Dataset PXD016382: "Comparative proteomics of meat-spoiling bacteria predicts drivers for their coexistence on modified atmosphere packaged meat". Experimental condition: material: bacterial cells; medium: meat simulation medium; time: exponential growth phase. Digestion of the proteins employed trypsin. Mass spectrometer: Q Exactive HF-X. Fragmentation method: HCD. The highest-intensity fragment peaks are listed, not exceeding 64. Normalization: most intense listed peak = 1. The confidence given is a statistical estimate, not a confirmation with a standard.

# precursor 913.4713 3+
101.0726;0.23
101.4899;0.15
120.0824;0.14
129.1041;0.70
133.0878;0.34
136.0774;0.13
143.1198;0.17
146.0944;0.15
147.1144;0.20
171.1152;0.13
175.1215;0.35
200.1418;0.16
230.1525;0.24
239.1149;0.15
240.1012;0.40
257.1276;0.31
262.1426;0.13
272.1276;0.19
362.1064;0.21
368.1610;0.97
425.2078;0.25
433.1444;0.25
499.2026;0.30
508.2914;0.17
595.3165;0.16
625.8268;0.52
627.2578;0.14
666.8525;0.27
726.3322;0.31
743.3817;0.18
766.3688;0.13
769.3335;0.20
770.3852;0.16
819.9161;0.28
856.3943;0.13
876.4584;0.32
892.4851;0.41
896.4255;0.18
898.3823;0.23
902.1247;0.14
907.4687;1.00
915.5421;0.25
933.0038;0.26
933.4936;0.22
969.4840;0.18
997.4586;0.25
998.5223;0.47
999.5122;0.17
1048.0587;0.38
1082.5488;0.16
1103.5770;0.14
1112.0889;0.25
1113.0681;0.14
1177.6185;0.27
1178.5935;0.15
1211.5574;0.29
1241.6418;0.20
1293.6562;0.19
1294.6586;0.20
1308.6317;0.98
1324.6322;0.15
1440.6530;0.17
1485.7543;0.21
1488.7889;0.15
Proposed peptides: {"QQQMQVMIITTKPEEMVQGIYDK": 0.99}
Calculated mass: 2737.3489 Da | Mass error: +15.8 ppm | Cleavages seen: 13 of 22 | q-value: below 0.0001
Fragment assignments: 907.4687 = prec-H2O(3+); 1308.6317 = y11; 368.1610 = b3-NH3; 129.1041 = y1-H2O; 998.5223 = y17(2+); 240.1012 = b2-NH3; 1048.0587 = y18(2+); 876.4584 = y15(2+); 257.1276 = b2; 726.3322 = b6-NH3; 499.2026 = b4-NH3; 819.9161 = y14(2+); 1177.6185 = y20(2+); 933.0038 = y16(2+); 425.2078 = y3; 1112.0889 = y19(2+); 230.1525 = internal-TK; 101.0726 = a1; 1241.6418 = y21(2+); 147.1144 = y1; 969.4840 = b8-H2O; 143.1198 = internal-GI-CO; 999.5122 = b17-H2O(2+); 595.3165 = y5; 239.1149 = b2-H2O; 1103.5770 = y19-NH3(2+); 627.2578 = b5-NH3; 262.1426 = y2; 171.1152 = internal-GI; 136.0774 = imm. Y; 856.3943 = b7-H2O